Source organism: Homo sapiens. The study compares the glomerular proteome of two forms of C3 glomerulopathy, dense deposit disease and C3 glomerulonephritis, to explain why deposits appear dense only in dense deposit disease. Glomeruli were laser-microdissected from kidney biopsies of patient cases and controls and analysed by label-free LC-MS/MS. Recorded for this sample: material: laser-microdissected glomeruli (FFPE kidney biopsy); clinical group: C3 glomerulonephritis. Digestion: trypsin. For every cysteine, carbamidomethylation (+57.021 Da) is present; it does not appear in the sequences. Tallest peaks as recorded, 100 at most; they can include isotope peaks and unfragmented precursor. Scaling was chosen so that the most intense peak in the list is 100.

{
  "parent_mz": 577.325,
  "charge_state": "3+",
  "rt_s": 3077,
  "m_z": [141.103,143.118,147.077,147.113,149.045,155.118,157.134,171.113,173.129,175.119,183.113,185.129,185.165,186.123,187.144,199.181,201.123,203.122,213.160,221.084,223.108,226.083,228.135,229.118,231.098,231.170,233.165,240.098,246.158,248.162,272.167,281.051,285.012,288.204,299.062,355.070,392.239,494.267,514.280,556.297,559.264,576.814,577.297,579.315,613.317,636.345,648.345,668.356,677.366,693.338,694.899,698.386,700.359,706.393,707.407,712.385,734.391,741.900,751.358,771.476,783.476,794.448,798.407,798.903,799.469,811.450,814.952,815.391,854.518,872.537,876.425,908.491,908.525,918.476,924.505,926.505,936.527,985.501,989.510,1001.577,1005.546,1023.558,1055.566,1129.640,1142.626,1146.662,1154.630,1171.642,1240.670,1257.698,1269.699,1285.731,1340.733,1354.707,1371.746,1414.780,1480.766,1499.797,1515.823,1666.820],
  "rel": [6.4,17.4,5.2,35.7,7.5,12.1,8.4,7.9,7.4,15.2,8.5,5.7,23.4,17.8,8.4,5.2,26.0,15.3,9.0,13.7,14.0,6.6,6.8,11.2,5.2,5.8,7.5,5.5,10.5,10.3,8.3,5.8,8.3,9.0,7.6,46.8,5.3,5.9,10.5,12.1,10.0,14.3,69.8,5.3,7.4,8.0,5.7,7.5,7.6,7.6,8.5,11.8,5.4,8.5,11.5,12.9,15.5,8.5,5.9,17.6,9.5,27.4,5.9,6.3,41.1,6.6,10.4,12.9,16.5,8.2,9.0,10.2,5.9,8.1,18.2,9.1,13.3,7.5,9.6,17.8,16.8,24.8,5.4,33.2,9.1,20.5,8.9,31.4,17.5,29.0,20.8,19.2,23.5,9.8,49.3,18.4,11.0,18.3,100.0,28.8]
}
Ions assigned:
* 147.113 = y1
* 248.162 = y2
* 707.407 = y7
* 794.448 = y8
* 799.469 = b7
* 936.527 = b8
* 1023.558 = b9
* 1269.699 = b11
* 1340.733 = b12
* 706.393 = b13^2
* 741.900 = b14^2
* 514.280 = y10-17^2
* 1005.546 = b9-18
* 771.476 = a7
Top candidate: LRSLESLHSFVAAATK (confidence 98%)
Modifications: none
Chemical formula: C77H128N22O23
Theoretical neutral mass: 1728.9523 Da
Share of listed intensity explained: 19%
Backbone bonds with an ion: 8 of 15
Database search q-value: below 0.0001
From protein: Plectin (PLEC, Q15149)
Position in protein: 749-764
Species: Homo sapiens
Observed mass: 1728.953 Da
Residues whose order the peaks leave open: L1-L7, F10-V11